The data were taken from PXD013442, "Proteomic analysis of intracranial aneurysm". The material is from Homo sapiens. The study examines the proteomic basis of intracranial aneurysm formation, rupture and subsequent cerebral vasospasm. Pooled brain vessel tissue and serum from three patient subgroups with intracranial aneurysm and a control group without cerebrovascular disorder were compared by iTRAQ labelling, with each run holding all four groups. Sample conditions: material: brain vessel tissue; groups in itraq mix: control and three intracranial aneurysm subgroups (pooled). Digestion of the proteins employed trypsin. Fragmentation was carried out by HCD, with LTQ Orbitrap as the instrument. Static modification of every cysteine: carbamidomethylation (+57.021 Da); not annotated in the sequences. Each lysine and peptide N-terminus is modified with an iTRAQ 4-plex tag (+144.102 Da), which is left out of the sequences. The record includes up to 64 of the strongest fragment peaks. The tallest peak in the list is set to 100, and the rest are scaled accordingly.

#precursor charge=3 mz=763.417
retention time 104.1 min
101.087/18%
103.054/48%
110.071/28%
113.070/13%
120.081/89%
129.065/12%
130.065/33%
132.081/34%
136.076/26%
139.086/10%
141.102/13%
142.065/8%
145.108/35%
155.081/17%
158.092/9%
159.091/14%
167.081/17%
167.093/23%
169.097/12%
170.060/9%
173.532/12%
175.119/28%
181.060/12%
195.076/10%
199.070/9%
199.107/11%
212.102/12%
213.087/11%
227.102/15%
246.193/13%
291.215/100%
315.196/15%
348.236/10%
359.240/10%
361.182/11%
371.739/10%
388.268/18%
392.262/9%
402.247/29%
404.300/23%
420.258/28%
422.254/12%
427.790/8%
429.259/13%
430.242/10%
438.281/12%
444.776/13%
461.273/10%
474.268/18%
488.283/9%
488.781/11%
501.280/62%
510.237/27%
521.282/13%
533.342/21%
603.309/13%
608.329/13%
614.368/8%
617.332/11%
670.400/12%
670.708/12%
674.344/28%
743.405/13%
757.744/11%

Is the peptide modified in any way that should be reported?
No, none to report.

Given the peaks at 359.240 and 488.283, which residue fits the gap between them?
The interval measures 129.043 and matches glutamate (E), residue mass 129.043.

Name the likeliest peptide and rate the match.
LQDLEEALQQSKEELAR
Confidence: 99%

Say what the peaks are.
175.12 is y1; 359.24 is y3; 488.28 is y4; 617.33 is y5; 488.78 is y7 2+; 501.28 is b3; 614.37 is b4; 743.41 is b5; 158.09 is y1-NH3; 608.33 is y9-NH3 2+; 757.74 is precursor-NH3 3+; 145.11 is tag ion